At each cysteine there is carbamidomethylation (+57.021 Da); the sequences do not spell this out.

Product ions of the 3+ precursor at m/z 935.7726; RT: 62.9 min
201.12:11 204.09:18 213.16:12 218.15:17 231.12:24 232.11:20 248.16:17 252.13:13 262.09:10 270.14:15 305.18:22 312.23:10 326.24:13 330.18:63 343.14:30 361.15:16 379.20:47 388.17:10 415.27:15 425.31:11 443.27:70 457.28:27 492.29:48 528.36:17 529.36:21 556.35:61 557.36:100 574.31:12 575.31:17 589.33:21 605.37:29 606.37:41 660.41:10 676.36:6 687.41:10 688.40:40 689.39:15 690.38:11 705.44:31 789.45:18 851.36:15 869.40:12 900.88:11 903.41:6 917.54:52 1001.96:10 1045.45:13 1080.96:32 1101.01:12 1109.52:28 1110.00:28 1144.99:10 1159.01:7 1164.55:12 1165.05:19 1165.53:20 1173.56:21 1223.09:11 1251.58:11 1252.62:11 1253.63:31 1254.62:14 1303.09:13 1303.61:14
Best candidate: VTCVQSQYFQPLAYQHGDQVLSAK and a calcium ion in place of two protons (+37.947 Da), position not fixed by the fragments, possible
Observed mass: 2804.296 Da
Assigned peaks: y2 = 218.15, y3 = 305.18, y17++ = 1001.96, y19++ = 1109.52, y20++ = 1173.56, y21++ = 1223.09, y22++ = 1303.09, b2 = 201.12, b3 = 361.15, b18++ = 1080.96, b19++ = 1144.99, y19-NH3++ = 1101.01, y20-H2O++ = 1164.55, b3-H2O = 343.14, y20-H2O++ isotope = 1165.05

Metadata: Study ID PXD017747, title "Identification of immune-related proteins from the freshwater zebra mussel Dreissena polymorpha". The sample was sourced from Dreissena polymorpha. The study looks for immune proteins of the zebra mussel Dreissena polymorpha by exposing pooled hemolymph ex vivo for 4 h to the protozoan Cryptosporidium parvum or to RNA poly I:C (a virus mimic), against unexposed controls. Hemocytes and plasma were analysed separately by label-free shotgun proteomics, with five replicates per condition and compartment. The protease here was trypsin. Mass spectrometer used: Q Exactive HF.